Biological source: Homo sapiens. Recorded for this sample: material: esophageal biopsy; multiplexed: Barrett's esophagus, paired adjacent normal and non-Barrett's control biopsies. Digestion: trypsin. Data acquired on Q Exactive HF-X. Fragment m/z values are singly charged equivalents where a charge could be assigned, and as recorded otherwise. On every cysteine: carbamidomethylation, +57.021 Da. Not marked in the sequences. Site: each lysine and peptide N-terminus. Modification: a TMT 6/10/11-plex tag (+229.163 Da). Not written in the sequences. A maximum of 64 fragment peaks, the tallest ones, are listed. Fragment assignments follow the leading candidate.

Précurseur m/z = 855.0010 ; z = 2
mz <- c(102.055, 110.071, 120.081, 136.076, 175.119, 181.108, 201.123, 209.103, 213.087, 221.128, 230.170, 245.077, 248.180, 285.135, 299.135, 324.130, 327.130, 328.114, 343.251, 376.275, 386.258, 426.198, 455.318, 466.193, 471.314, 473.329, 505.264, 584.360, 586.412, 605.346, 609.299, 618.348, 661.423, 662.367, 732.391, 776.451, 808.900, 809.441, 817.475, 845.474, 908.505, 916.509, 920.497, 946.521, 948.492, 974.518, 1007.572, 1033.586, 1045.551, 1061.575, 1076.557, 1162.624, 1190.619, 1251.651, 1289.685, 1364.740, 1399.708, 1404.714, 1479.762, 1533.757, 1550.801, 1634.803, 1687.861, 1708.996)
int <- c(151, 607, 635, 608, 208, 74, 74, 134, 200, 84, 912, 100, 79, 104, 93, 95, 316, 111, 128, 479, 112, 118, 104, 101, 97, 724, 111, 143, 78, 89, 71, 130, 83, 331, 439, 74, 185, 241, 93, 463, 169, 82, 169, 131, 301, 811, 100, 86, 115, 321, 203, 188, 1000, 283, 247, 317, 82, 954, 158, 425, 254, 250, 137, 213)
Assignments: {"175.12": "y1", "343.25": "b1", "471.31": "b2", "609.30": "y5-NH3", "1709.00": "p", "102.06": "immonium E", "230.17": "cleaved tag"}
Putative IDs:
1. IQLSWLLPPQER [90%]
Formula: C77[13C]4H130N19[15N]O20; Mass error: -0.0 ppm; Bonds covered: 3 of 11; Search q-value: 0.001; Source protein: Receptor-type tyrosine-protein phosphatase F (PTPRF, P10586); Protein's organism: Homo sapiens; Precursor neutral mass: 1707.987 Da; Stretches of unproven order: L3-E11